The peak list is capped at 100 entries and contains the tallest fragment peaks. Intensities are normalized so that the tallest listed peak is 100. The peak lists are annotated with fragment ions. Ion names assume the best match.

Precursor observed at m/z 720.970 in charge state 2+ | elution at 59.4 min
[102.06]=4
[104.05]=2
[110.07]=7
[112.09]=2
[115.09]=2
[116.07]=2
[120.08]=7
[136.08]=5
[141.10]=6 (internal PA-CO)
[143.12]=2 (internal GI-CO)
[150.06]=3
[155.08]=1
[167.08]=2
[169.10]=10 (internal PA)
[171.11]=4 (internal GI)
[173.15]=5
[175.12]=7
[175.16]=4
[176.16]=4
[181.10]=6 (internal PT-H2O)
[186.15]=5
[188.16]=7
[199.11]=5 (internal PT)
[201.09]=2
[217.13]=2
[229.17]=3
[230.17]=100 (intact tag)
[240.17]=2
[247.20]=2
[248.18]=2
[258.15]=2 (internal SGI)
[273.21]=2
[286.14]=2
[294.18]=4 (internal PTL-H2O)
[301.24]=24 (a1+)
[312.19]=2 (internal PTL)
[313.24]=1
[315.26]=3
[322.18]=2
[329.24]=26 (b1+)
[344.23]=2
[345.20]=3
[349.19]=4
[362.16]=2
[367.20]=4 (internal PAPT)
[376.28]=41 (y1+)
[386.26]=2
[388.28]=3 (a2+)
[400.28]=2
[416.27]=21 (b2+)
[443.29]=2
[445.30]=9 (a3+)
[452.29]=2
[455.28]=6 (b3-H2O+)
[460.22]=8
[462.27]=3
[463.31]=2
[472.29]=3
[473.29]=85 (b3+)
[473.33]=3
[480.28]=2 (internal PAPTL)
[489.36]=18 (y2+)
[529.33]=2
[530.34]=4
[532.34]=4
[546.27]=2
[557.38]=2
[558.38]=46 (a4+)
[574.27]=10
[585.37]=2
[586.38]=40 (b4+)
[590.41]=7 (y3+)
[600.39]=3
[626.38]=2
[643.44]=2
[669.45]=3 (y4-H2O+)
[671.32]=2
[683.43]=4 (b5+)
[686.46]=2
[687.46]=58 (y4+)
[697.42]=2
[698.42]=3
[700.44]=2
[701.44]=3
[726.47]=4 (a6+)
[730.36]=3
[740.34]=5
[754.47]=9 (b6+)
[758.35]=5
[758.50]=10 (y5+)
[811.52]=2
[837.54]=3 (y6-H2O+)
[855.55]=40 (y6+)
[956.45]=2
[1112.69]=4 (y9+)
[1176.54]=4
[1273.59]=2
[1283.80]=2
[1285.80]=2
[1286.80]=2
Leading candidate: [TMT6plex]-VSGIPAPTLK[TMT6plex]
Estimated probability: 0.90
Cleavages seen: 9 of 9 | From protein: Titin (Ttn, A2ASS6) | Position in protein: 33606-33615 | Taxon: Mus musculus | Precursor neutral mass: 1439.925 Da | Residues the ladder does not order: none

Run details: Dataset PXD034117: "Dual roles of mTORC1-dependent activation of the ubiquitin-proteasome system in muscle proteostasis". The analysed material came from Mus musculus. The sample: material: skeletal muscle. Enzyme: trypsin. Instrument used: Q Exactive HF.